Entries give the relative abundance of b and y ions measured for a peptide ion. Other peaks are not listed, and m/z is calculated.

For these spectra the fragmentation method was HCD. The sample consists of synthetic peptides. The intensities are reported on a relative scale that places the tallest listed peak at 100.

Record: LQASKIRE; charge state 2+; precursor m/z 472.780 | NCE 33
242.1499 <24> = b2 / 304.1616 <5> = y2 / 313.1870 <4> = b3 / 316.6899 <3> = y5^2 / 352.2085 <6> = y6^2 / 416.2378 <13> = y7^2
417.2456 <9> = y3 / 545.3406 <6> = y4 / 632.3726 <27> = y5 / 703.4097 <100> = y6 / 831.4683 <14> = y7

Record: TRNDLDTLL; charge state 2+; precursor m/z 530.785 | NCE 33
132.1019 <27> = y1 / 244.1166 <2> = b4^2 / 245.1860 <16> = y2 / 258.1561 <2> = b2 / 358.1721 <4> = b6^2 / 408.6960 <16> = b7^2
487.2259 <22> = b4 / 600.3100 <18> = b5 / 715.3369 <71> = b6 / 816.3846 <100> = b7 / 929.4687 <27> = b8

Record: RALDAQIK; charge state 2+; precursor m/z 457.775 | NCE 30
147.1128 <42> = y1 / 228.1455 <2> = b2 / 260.1969 <26> = y2 / 264.1505 <6> = b5^2 / 328.1797 <4> = b6^2 / 341.2296 <2> = b3
456.2565 <41> = b4 / 459.2926 <10> = y4 / 527.2936 <26> = b5 / 574.3195 <2> = y5 / 655.3522 <100> = b6 / 687.4036 <1> = y6
758.4407 <2> = y7 / 768.4363 <25> = b7

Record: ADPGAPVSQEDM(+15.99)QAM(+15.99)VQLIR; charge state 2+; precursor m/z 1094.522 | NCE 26
175.1190 <14> = y1 / 288.2030 <6> = y2 / 341.1456 <6> = b4 / 401.2871 <10> = y3 / 412.1827 <31> = b5 / 509.2354 <2> = b6
529.3456 <13> = y4 / 608.3038 <13> = b7 / 628.4141 <8> = y5 / 695.3359 <3> = b8 / 775.4495 <7> = y6 / 790.8740 <4> = y13^2
823.3945 <3> = b9 / 846.4866 <6> = y7 / 888.9346 <73> = y15^2 / 924.4531 <6> = y16^2 / 952.4371 <3> = b10 / 952.9639 <2> = y17^2
974.5452 <4> = y8 / 1001.4902 <100> = y18^2 / 1059.0037 <3> = y19^2 / 1067.4640 <2> = b11 / 1121.5806 <6> = y9 / 1236.6075 <4> = y10
1342.5580 <2> = b13 / 1365.6501 <8> = y11 / 1493.7086 <5> = y12 / 1580.7407 <11> = y13 / 1776.8619 <13> = y15

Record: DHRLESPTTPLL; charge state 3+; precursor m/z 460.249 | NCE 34
132.1019 <100> = y1 / 245.1860 <11> = y2 / 253.0931 <9> = b2 / 326.1641 <6> = b5^2 / 342.2387 <9> = y3 / 369.6801 <23> = b6^2
409.1942 <16> = b3 / 418.2065 <17> = b7^2 / 468.7303 <30> = b8^2 / 519.2542 <28> = b9^2 / 522.2783 <2> = b4 / 567.7805 <4> = b10^2
624.3226 <4> = b11^2 / 651.3209 <17> = b5 / 738.3529 <39> = b6 / 936.4534 <8> = b8 / 1037.5011 <11> = b9

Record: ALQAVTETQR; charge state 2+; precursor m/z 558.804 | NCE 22
175.1190 <6> = y1 / 185.1284 <29> = b2 / 303.1775 <6> = y2 / 313.1870 <53> = b3 / 317.6614 <2> = y5^2 / 367.1956 <3> = y6^2
384.2242 <51> = b4 / 404.2252 <17> = y3 / 466.7434 <97> = y8^2 / 483.2926 <40> = b5 / 523.2855 <9> = y9^2 / 533.2678 <25> = y4
584.3402 <8> = b6 / 634.3155 <100> = y5 / 713.3828 <2> = b7 / 733.3839 <49> = y6 / 804.4210 <67> = y7 / 814.4305 <1> = b8
932.4796 <20> = y8